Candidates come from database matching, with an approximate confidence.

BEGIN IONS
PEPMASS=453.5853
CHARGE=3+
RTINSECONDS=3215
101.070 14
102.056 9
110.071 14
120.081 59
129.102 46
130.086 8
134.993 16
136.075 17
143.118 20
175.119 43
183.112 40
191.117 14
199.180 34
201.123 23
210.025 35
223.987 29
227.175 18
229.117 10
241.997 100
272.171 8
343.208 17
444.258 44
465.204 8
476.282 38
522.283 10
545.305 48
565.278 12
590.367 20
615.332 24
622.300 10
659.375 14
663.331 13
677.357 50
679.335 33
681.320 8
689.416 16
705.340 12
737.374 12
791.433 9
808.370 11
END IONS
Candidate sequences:
- KWKEELTTAPR: high
Formula: C61H99N17O18; Monoisotopic mass: 1357.7354 Da; Mass error: -1.0 ppm; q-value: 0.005; From protein: Male fertility factor kl5 (kl-5, Q5LJN5); Organism: Drosophila melanogaster; Order taken from the database: K1-L6
Peak labels:
545.31: y5
444.26: y4
175.12: y1
343.21: y3
102.06: imm(E)
272.17: y2

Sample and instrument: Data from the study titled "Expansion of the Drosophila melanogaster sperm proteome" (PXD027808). Taxonomy: Drosophila melanogaster. Sample details: strain: w1118; material: sperm from seminal vesicles; time: 7 days old; medium: cornmeal medium. Protease: trypsin. MS instrument: Q Exactive.